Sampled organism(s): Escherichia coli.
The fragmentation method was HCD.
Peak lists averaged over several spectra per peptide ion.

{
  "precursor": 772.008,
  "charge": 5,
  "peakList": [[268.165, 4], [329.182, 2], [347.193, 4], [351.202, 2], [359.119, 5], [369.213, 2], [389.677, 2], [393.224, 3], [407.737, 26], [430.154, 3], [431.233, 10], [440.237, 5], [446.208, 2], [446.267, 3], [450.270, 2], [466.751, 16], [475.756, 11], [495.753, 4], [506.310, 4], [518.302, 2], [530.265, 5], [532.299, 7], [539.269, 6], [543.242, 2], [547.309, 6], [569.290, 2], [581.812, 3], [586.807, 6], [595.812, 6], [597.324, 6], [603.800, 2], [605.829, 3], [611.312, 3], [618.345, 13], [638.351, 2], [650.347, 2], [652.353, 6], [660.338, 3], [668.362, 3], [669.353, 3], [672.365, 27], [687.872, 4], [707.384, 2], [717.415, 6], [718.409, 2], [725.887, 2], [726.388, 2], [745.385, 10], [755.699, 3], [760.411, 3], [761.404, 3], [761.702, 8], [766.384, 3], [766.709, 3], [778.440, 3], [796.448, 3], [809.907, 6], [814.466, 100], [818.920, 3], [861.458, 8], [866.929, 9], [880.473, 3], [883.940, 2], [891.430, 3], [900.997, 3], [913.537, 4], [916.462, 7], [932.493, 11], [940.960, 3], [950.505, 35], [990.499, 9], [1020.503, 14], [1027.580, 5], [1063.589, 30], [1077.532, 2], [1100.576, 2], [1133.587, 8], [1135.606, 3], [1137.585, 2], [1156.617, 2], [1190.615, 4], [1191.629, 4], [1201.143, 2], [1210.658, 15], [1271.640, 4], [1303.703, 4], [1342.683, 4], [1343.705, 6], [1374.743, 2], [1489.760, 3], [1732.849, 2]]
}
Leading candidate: AIAHLGGSATAIFPAGGATGEHLVSLLADEN[Deamidated]VPVATVEAK
Conf.: 0.99
Mods: deamidation on N31
Backbone bonds with an ion: 16 of 39
From protein: ATP-dependent 6-phosphofructokinase isozyme 2 (pfkB, P06999)
Peak annotations: 347.193 = y3 +EAK, 547.309 = y5 +TV, 618.345 = y6 +A, 717.415 = y7 +V, 814.466 = y8 +P, 407.737 = y8 2+, 913.537 = y9 +V, 393.224 = b4, 506.310 = b5 +L, 707.384 = b8 +GGS, 440.237 = b10 2+ +AT, 950.505 = b11 +A, 475.756 = b11 2+, 1063.589 = b12 +I, 532.299 = b12 2+, 1210.658 = b13 +F, 605.829 = b13 2+, 861.458 = b20 2+, 1100.576 = b24 2+, 1137.585 = b36 3+, 329.182 = y3-H2O, 760.411 = b9-H2O, 431.233 = b10-H2O 2+, 932.493 = b11-H2O, 466.751 = b11-H2O 2+, 1191.629 = b26-H2O 2+, 268.165 = int. PVA, 369.213 = int. PVAT, 597.324 = int. PVATVE, 718.409 = y7 13C